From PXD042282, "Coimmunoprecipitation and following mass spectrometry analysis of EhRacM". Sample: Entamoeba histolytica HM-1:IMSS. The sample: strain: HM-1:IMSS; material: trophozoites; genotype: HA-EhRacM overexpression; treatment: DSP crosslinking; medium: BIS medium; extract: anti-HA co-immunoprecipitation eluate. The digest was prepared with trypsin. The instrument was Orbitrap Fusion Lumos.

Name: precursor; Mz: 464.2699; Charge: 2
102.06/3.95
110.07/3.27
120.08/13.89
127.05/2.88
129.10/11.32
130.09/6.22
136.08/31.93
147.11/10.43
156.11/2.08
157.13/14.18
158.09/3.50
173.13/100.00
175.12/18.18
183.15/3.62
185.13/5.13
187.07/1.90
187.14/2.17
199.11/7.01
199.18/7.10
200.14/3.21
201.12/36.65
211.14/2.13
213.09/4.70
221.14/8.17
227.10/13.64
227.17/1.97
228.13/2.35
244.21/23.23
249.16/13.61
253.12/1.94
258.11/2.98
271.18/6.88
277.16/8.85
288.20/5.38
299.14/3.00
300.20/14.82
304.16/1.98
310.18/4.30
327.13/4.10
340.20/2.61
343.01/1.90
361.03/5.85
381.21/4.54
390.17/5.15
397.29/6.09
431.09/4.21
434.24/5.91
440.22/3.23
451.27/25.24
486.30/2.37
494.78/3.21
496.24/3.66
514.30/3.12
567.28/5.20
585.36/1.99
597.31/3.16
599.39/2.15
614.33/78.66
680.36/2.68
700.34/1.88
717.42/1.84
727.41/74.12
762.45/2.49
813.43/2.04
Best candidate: SLIYYLR - 0.99
Calculated mass: 926.5226 Da | Mass error: +2.9 ppm | Matched intensity: 65% | Observed mass: 926.525 Da | Residues the ladder does not order: S1-L2
Identified fragments: y1 175.12 | y2 288.20 | y3 451.27 | y4 614.33 | y5 727.41 | b2 201.12 | y1-NH3 158.09 | y2-NH3 271.18 | y3-NH3 434.24 | y4-NH3 597.31 | a2 173.13 | int. LI-CO 199.18 | int. LI 227.17 | int. IY-CO 249.16 | int. IY 277.16 | int. YY-CO 299.14 | int. YY 327.13 | int. IYY 440.22 | Y immonium 136.08